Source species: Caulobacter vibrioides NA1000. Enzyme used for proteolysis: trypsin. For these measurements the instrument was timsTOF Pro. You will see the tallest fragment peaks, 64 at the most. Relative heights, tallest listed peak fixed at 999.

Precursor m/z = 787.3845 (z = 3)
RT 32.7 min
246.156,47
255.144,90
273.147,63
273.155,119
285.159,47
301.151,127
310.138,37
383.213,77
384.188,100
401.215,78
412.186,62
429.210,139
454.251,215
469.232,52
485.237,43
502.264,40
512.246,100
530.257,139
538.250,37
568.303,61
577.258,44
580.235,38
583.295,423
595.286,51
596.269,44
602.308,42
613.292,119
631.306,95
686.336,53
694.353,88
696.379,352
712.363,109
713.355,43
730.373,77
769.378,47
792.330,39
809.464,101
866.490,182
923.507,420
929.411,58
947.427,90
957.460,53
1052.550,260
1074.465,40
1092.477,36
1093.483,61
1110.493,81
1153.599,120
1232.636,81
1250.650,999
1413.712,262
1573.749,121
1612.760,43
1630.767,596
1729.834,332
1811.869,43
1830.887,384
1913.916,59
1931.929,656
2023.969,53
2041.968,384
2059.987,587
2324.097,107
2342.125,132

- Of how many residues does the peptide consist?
  It has 23 residues.

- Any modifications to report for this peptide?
  Yes. Reportable: carbamidomethylation on C10.

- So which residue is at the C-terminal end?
  Arginine [R].

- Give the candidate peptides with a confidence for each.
  GSGVQTTVGC[+57.0215]YPTEGGLIEAHAR (prob. 0.99)

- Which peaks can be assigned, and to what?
  y2 = 246.156, a4 = 273.155, b4 = 301.151, y3 = 383.213, a5 = 401.215, b5-NH3 = 412.186, b5 = 429.210, y4 = 454.251, a6 = 502.264, b6-H2O = 512.246, b6 = 530.257, y5 = 583.295, b7-H2O = 613.292, b7 = 631.306, y6 = 696.379, b8-H2O = 712.363, b8 = 730.373, b9-H2O = 769.378, y7 = 809.464, y8 = 866.490, y9 = 923.507, b10-H2O = 929.411, b10 = 947.427, y18-H2O 2+ = 957.460, y10 = 1052.550, b11-H2O = 1092.477, b11 = 1110.493, y11 = 1153.599, y12-H2O = 1232.636, y12 = 1250.650, y13 = 1413.712, y14 = 1573.749, y15-H2O = 1612.760, y15 = 1630.767, y16 = 1729.834, y17 = 1830.887, y18-H2O = 1913.916, y18 = 1931.929, y19-H2O = 2041.968, y19 = 2059.987

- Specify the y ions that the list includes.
  y2, y3, y4, y5, y6, y7, y8, y9, y10, y11, y12, y13, y14, y15, y16, y17, y18 and y19.

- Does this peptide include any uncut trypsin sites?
  The peptide contains none.

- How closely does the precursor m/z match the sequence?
  A theoretical m/z of 787.3815 puts the error at +3.8 ppm.